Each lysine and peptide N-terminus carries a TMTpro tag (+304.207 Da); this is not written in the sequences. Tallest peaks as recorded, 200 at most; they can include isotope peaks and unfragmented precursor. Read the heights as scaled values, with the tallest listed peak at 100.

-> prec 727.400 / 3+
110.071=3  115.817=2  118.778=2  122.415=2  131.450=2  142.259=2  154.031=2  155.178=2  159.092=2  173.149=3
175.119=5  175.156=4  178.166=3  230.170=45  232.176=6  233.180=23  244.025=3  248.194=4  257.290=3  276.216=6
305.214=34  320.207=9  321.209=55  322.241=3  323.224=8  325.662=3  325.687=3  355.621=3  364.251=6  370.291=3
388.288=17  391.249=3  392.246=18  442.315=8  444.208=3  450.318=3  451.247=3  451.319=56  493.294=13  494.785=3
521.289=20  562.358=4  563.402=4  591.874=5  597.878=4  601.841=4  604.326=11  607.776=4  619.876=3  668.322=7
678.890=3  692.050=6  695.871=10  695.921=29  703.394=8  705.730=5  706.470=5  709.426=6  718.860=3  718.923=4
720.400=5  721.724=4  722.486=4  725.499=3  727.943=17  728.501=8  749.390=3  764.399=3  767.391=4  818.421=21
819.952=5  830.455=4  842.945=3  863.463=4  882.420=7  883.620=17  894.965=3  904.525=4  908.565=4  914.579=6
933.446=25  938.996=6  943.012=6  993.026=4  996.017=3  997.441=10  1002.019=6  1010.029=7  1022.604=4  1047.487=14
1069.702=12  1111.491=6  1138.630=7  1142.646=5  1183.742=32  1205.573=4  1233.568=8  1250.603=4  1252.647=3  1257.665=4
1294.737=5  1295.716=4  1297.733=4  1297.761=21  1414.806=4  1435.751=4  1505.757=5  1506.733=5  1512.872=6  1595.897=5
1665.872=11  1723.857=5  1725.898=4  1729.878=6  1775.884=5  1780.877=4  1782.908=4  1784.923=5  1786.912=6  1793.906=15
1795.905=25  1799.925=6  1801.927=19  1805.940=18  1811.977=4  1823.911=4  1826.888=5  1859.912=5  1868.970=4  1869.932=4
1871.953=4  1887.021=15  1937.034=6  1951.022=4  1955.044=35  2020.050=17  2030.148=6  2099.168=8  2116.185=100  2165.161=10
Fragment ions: y(1) at 451.319, cleaved tag at 305.214, y(4) at 1183.742, b(6)-64 at 933.446, b(5)-64 at 818.421, b(2) at 521.289, b(1) at 392.246, y(2) at 883.620, b(7)-64 at 1047.487, a(2) at 493.294, y(3) at 1069.702, b(9)-64 at 1665.872, b(3)-64 at 604.326, b(6) at 997.441, b(4)-64 at 703.394, y(2)^2 at 442.315, b(8)-64 at 1233.568, b(5) at 882.420, b(3) at 668.322, a(1) at 364.251, b(7) at 1111.491, y(7) at 1512.872, b(9) at 1729.878, y(8)-64 at 1595.897, prec-17^3 at 721.724, b(4) at 767.391, y(8)^2 at 830.455, imm(W) at 159.092
Ranked matches:
* SEM[Oxidation]VDDNWKK (prob. 0.99)
Elemental formula: C77[13C]21H157N17[15N]6O29S
Monoisotopic mass: 2179.1765 Da
Bond coverage: 9 of 9
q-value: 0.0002
From protein: Glutamyl aminopeptidase (Enpep, P16406)
Precursor neutral mass: 2179.178 Da
Residues whose order the peaks leave open: none

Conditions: Organism: Mus musculus. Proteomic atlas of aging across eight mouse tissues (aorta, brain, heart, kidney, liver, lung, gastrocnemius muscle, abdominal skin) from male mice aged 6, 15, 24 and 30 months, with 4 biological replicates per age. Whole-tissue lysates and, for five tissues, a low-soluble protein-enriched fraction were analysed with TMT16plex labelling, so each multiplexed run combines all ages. Sample conditions: strain: C57BL/6J; genotype: wild type; mixed in run: ages 6, 15, 24 and 30 months. Proteins were subjected to digestion with trypsin. The instrument was Orbitrap Fusion Lumos.